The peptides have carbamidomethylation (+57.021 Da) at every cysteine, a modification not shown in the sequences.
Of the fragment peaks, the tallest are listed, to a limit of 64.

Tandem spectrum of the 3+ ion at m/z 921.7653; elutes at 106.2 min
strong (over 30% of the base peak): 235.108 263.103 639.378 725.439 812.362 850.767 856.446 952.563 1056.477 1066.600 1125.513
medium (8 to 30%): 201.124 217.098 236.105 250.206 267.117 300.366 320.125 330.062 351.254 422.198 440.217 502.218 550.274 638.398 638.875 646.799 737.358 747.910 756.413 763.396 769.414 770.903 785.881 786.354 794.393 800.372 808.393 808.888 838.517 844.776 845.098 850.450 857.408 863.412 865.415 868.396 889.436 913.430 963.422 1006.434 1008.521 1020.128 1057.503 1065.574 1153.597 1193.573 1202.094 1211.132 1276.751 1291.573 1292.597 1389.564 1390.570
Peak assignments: 201.124 = int. IS; 235.108 = a_2; 250.206 = y_2; 263.103 = b_2; 320.125 = b_3; 351.254 = y_3; 638.398 = y_6; 638.875 = y_12++; 639.378 = y_12++ M+1; 725.439 = y_7; 770.903 = y_14++; 812.362 = b_7; 838.517 = y_8; 952.563 = y_9; 1008.521 = y_18-H3PO4++; 1056.477 = b_9; 1066.600 = y_10; 1125.513 = b_10-H3PO4; 1202.094 = y_22-H3PO4++; 1276.751 = y_12; 1389.564 = b_12-H3PO4; 1390.570 = b_12-H3PO4 M+1
Peptide candidates:
1. FDGSENR(+6)PFS(ph)PS(ph)PLNNISSTVTVK(+4): 99%
Chemical formula: C107[13C]6H175[2H]4N31O45P2
Calculated monoisotopic mass: 2762.2599 Da
Precursor error: +5.1 ppm
Explained intensity: 51%
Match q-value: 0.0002
From protein: Telomere-associated protein RIF1 (RIF1, Q5UIP0)
Residues: 1227-1250
Stretches of unproven order: F1-D2, S4-R7, P8-F9, P11-S12, P13-L14, S19-V21, V23-K24

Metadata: Sample source (organism): Homo sapiens. Enzyme used for proteolysis: trypsin. The instrument was Q Exactive HF-X, and the fragmentation method was HCD.